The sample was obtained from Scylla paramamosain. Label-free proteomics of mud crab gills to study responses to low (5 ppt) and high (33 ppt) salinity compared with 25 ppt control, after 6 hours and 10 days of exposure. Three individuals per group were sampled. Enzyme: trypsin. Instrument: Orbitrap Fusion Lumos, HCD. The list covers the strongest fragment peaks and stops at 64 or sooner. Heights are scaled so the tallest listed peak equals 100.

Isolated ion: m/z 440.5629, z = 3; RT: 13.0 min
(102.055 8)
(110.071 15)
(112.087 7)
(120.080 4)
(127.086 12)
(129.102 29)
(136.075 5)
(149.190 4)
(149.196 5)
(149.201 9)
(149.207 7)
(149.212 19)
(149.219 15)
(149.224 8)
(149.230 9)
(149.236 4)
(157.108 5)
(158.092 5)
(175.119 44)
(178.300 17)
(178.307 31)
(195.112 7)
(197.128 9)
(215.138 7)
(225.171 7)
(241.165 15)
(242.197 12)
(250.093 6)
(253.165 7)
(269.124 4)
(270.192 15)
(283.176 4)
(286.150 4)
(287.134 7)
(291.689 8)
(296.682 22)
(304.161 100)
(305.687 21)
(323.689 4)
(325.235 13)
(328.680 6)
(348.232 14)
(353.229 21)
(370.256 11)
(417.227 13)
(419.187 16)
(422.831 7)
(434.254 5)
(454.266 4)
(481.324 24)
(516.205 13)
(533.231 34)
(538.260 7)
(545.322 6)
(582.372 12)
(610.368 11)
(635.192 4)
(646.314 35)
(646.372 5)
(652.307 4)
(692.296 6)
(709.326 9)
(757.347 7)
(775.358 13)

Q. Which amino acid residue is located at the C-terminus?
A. The residue is arginine (R).

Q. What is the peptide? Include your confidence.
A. RLM(ox)KELNDER - 99%

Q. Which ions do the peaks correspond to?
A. 102.055 is E immonium, 112.087 is R-NH3 immonium, 127.086 is b2-NH3²⁺, 157.108 is y1-H2O, 158.092 is y1-NH3, 175.119 is y1, 242.197 is a2, 253.165 is b2-NH3, 270.192 is b2, 286.150 is y2-H2O, 287.134 is y2-NH3, 304.161 is y2, 328.680 is b5-H2O²⁺, 353.229 is b3-CH4SO, 417.227 is b3, 419.187 is y3, 481.324 is b4-CH4SO, 516.205 is y4-NH3, 533.231 is y4, 545.322 is b4, 610.368 is b5-CH4SO, 646.314 is y5, 757.347 is y6-H2O, 775.358 is y6

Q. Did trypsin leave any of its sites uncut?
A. The number of missed sites is 2: after R1 and K4.